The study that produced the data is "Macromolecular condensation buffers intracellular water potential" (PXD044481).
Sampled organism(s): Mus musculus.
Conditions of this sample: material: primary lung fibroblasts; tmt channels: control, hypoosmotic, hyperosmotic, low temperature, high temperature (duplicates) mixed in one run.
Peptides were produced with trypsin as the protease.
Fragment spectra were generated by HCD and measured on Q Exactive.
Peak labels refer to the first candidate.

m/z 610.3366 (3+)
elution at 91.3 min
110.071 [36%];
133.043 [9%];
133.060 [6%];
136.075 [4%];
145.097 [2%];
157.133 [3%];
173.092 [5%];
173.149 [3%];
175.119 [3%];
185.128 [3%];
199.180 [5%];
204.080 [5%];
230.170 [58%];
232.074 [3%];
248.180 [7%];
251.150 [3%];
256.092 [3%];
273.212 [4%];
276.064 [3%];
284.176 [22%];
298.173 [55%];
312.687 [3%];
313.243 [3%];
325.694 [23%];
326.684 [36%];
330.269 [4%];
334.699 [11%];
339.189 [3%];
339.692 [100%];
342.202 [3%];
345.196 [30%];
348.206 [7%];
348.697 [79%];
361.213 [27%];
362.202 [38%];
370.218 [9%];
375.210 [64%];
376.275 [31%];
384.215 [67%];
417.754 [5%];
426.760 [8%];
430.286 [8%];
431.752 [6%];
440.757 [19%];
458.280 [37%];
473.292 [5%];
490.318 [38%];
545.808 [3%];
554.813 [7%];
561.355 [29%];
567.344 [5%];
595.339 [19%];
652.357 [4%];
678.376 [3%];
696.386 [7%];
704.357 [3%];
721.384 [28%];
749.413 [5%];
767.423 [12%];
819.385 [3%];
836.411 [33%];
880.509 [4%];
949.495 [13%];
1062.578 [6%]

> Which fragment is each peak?
376.275 -> y1+, 490.318 -> y2+, 561.355 -> y3+, 721.384 -> y4+, 836.411 -> y5+, 949.495 -> y6+, 1062.578 -> y7+, 345.196 -> b1+, 458.280 -> b2+, 595.339 -> b3+, 298.173 -> b3++, 696.386 -> b4+, 348.697 -> b4++, 767.423 -> b5+, 384.215 -> b5++, 880.509 -> b6+, 440.757 -> b6++, 554.813 -> b8++, 473.292 -> y2-NH3+, 704.357 -> y4-NH3+, 819.385 -> y5-NH3+, 678.376 -> b4-H2O+, 339.692 -> b4-H2O++, 749.413 -> b5-H2O+, 375.210 -> b5-H2O++, 431.752 -> b6-H2O++, 545.808 -> b8-H2O++, 430.286 -> a2+, 567.344 -> a3+, 145.097 -> internal-TA-CO, 157.133 -> internal-AL-CO, 173.092 -> internal-TA, 185.128 -> internal-AL, 204.080 -> internal-C[Carbamidomethyl]A-CO, 232.074 -> internal-C[Carbamidomethyl]A, 251.150 -> internal-IH, 276.064 -> internal-DC[Carbamidomethyl], 342.202 -> internal-LLD, 110.071 -> H immonium, 133.043 -> C(cam) immonium, 230.170 -> cleaved tag

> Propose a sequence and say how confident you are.
[TMT6plex]-DIHTALLDC[Carbamidomethyl]ANK[TMT6plex]
Conf.: 99%

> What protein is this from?
Mediator of RNA polymerase II transcription subunit 29 (Med29, Q9DB91), residues 172 to 183.

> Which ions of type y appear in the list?
y1, y2, y3, y4, y5, y6 and y7.

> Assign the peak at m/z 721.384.
The ion y4+ gives the peak at m/z 721.384; it corresponds to the last 4 residues (CANK), charge 1+.

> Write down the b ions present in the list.
b1, b2, b3, b4, b5, b6 and b8.